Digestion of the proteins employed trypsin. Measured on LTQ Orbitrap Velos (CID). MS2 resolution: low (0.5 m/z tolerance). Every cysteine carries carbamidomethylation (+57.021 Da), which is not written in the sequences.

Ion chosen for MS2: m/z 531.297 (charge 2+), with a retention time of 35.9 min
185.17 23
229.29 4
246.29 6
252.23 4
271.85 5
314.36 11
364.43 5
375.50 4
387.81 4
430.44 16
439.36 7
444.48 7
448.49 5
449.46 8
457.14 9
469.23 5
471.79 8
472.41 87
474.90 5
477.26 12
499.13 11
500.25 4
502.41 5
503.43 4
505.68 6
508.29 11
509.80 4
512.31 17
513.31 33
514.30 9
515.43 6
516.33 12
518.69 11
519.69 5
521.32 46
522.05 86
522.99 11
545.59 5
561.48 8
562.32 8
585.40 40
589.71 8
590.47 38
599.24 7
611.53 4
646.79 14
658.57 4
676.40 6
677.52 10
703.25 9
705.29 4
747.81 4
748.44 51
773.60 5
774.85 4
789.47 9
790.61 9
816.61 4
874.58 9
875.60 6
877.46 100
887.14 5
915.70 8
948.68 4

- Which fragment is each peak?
  185.17  b2
229.29  y2-NH3
246.29  y2
314.36  b3
430.44  y7-H2O²⁺
439.36  y7²⁺
472.41  y4
474.90  y8²⁺
477.26  b4
522.05  precursor-H2O²⁺
562.32  a5
585.40  y5
590.47  b5
748.44  y6
877.46  y7
948.68  y8

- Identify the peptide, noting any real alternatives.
  LAEYLPEVK
Match probability: 0.99

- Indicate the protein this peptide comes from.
  Glycoside hydrolase family 5 domain-containing protein (BN1723_012490, A0A0G4LIH6), residues 312 to 320 (other genes whose proteins hold it: 2).

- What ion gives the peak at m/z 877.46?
  Assignment for m/z 877.46: y7, i.e. the last 7 residues (EYLPEVK), charge 1+.

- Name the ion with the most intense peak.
  m/z 877.46 represents y7, namely the last 7 residues (EYLPEVK), charge 1+.